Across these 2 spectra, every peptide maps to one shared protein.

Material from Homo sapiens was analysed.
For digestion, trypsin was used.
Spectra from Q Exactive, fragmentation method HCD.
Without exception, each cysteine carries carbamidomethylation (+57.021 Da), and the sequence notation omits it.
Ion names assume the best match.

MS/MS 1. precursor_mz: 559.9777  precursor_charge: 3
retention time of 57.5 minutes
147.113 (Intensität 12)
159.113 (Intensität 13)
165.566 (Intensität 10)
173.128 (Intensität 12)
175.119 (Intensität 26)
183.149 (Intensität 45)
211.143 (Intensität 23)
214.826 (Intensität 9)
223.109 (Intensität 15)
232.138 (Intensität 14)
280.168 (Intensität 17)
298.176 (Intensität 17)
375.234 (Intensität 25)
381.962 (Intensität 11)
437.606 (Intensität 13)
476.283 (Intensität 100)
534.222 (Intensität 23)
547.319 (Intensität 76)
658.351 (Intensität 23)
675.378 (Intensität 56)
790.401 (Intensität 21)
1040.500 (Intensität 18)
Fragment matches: 175.119 [y1] | 375.234 [y3] | 476.283 [y4] | 547.319 [y5] | 675.378 [y6] | 790.401 [y7] | 1040.500 [y9] | 658.351 [y6-17] | 183.149 [int. PL-28] | 211.143 [int. PL] | 298.176 [int. PLS]
Putative IDs:
1. LKPLSVSYDQATSLR | 99%

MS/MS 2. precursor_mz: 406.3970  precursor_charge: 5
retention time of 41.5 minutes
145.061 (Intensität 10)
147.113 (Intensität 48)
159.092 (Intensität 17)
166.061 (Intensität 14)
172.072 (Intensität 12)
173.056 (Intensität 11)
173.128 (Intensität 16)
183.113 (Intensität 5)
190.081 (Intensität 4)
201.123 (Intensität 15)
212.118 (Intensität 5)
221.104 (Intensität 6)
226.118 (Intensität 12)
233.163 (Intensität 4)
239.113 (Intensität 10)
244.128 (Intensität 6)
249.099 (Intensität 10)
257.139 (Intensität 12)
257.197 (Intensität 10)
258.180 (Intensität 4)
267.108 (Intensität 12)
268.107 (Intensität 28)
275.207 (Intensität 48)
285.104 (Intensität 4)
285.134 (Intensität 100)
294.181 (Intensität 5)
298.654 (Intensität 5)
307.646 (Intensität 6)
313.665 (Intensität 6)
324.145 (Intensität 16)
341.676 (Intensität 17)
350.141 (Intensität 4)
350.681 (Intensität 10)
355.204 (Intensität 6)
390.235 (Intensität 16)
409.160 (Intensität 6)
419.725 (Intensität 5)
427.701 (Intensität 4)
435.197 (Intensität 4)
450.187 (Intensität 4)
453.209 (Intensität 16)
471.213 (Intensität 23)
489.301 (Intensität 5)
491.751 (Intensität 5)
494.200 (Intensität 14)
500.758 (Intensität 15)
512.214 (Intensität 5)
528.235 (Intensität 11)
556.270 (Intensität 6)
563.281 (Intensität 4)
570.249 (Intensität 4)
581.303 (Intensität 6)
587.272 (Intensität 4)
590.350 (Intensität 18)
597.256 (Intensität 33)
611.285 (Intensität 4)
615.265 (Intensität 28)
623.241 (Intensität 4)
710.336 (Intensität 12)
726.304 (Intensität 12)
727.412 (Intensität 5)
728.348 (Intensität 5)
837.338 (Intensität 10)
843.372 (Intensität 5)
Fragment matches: 147.113 [y1] | 275.207 [y2] | 390.235 [y3] | 489.301 [y4] | 590.350 [y5] | 727.412 [y6] | 500.758 [y9^2] | 285.134 [b2] | 471.213 [b3] | 528.235 [b4] | 615.265 [b5] | 728.348 [b6] | 843.372 [b7] | 257.197 [y2-18] | 258.180 [y2-17] | 355.204 [y6-18^2] | 419.725 [y7-18^2] | 491.751 [y9-18^2] | 556.270 [y10-17^2] | 597.256 [b5-18] | 710.336 [b6-18] | 257.139 [a2] | 587.272 [a5] | 145.061 [int. GS] | 173.056 [int. DG] | 173.128 [int. SL-28] | 183.113 [int. SL-18] | 201.123 [int. SL] | 221.104 [int. HT-18] | 239.113 [int. HT] | 244.128 [int. DK] | 249.099 [int. EH-18] | 267.108 [int. EH] | 324.145 [int. HW] | 453.209 [int. HTVD] | 159.092 [imm. W]
Putative IDs:
1. FHWGSLDGQGSEHTVDKK | 99%

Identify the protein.
Carbonic anhydrase 2 (CA2, P00918).

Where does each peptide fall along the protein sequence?
LKPLSVSYDQATSLR (44-58), FHWGSLDGQGSEHTVDKK (95-112).

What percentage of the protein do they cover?
33/260 residues (13%).